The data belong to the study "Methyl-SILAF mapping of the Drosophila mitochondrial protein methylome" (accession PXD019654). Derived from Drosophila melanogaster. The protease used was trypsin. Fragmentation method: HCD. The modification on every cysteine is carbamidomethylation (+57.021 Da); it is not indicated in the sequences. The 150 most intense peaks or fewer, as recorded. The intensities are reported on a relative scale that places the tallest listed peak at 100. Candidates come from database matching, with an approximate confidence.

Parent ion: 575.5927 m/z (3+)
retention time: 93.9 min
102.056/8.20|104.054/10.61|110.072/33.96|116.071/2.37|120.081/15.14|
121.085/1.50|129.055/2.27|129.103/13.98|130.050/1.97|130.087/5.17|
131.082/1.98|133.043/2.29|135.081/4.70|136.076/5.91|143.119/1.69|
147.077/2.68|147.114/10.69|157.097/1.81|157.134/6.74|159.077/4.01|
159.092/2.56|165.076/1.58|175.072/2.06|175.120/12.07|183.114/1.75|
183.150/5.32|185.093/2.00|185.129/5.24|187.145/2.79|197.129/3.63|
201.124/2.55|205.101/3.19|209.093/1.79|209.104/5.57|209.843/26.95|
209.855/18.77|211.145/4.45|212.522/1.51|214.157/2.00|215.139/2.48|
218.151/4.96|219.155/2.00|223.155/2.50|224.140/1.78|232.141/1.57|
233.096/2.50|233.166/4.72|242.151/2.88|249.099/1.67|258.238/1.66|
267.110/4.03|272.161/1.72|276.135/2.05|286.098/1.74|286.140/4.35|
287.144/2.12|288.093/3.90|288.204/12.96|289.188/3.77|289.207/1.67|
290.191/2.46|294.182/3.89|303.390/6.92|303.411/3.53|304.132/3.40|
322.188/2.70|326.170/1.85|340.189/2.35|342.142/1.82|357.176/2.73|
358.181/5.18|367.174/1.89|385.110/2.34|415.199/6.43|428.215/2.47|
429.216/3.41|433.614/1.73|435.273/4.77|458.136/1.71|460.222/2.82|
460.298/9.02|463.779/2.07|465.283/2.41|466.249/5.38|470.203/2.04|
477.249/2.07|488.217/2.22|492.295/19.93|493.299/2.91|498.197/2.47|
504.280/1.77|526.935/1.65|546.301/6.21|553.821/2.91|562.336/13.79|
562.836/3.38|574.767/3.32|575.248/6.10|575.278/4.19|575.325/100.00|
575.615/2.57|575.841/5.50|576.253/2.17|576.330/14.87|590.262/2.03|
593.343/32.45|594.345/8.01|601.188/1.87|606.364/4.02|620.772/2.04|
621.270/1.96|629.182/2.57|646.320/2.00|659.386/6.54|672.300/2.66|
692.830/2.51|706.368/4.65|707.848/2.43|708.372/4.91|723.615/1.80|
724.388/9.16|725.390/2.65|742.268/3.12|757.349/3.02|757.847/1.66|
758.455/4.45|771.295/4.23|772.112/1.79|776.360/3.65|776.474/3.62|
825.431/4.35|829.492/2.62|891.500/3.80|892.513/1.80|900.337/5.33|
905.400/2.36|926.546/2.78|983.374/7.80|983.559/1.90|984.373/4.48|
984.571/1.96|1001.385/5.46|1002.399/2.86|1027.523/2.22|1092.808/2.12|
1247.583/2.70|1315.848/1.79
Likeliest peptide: SSDAHSGEETMTGLFR (confident, 99%)
Mods: none; Chemical formula: C70H109N21O28S; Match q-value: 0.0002; Source protein: RE56970p (SCaMC, Q9VTX3)
Identified fragments: imm. E = 102.056; imm. M = 104.054; imm. H = 110.072; imm. F = 120.081; imm. F+i = 121.085; a2 = 147.077; b2 = 175.072; y1 = 175.120; internal TGL = 272.161; y2 = 322.188; y3 = 435.273; a5 = 470.203; y4 = 492.295; y4+i = 493.299; b5 = 498.197; y5 = 593.343; y5+i = 594.345; y6-H2O = 706.368; y6 = 724.388; y6+i = 725.390; b8 = 771.295; y7 = 825.431; b9 = 900.337; b10-H2O = 983.374; b10-H2O+i = 984.373; b10 = 1001.385